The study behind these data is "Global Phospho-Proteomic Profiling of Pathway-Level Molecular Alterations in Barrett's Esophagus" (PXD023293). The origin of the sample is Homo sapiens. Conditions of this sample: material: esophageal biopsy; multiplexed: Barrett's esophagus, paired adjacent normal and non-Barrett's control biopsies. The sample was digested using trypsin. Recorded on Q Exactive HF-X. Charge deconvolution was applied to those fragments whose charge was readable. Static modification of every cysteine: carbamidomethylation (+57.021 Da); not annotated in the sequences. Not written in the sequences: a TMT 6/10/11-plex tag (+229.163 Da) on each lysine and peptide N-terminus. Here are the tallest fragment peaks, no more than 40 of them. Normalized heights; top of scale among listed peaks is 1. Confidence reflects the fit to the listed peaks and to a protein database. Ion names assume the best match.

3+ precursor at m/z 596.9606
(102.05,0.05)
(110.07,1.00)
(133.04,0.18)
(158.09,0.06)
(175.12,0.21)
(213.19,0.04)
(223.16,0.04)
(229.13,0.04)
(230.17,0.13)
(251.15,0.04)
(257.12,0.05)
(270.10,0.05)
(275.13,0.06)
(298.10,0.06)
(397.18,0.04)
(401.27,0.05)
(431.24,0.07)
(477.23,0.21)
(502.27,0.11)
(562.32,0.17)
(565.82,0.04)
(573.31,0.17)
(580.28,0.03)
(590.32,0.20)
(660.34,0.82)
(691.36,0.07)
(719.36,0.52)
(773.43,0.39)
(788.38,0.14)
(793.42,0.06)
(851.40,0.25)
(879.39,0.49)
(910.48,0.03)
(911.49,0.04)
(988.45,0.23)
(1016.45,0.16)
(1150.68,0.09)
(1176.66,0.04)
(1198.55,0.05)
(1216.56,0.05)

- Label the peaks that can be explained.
  175.12 -> y1 +R | 431.24 -> y4 +GQA | 502.27 -> y5 +A | 573.31 -> y6 +A | 660.34 -> y7 +S | 773.43 -> y8 +L | 910.48 -> y9 +H | 477.23 -> b2 +SC | 590.32 -> b3 +I | 719.36 -> b4 +E | 879.39 -> b5 +C | 1016.45 -> b6 +H | 1216.56 -> b8 +LS | 158.09 -> y1-NH3 | 229.13 -> y2-NH3 | 1198.55 -> b8-H2O | 562.32 -> a3 | 691.36 -> a4 | 851.40 -> a5 | 988.45 -> a6 | 223.16 -> int HL-CO | 251.15 -> int HL | 257.12 -> int AGQ | 270.10 -> int CH-CO | 298.10 -> int CH | 102.05 -> imm. E | 110.07 -> imm. H | 133.04 -> imm. C(cam) | 230.17 -> cleaved tag

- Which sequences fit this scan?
  SCIECHLSAAGQAR
Conf.: near certain

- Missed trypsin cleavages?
  No.

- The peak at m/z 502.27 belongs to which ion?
  The peak at m/z 502.27 belongs to y5, i.e. the last 5 residues (AGQAR), charge 1+.

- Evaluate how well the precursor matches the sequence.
  The theoretical m/z is 596.9609, which gives an error of -0.6 ppm.